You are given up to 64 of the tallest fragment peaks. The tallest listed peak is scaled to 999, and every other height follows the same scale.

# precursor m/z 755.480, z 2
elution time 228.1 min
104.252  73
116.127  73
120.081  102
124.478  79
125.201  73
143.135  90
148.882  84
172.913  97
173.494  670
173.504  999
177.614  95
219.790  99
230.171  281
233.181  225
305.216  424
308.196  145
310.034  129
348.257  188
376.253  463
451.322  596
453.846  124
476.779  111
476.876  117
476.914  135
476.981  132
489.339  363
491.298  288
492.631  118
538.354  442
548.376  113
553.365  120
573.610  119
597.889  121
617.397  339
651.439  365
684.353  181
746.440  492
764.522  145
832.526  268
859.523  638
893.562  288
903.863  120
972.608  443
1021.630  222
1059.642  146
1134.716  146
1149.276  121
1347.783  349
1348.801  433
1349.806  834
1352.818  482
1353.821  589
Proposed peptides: {"[TMTpro]-ALQELLSK[TMTpro]": "firm, 99%"}
Elemental formula: C56[13C]14H122N12[15N]4O19 | Intensity explained: 41% | Backbone bonds with an ion: 7 of 7 | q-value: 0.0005 | Source protein: Small ribosomal subunit protein eS25 (Rps25, P62852) | Termini: one end was not made by the enzyme
Ion assignments: 859.523 -> b5; 451.322 -> y1; 746.440 -> b4; 376.253 -> b1; 972.608 -> b6; 538.354 -> y2; 305.216 -> cleaved tag; 651.439 -> y3; 489.339 -> b2; 617.397 -> b3; 893.562 -> y5; 1021.630 -> y6; 348.257 -> a1; 1134.716 -> y7; 1059.642 -> b7; 764.522 -> y4

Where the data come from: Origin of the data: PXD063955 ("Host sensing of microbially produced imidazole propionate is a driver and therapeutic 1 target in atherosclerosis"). The sample analysed here came from Mus musculus. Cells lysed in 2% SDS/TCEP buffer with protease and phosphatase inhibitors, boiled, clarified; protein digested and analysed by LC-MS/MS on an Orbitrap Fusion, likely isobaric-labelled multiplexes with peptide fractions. Proteolysis was carried out with trypsin. The fragmentation method was HCD, and the measurements were made on Orbitrap Fusion.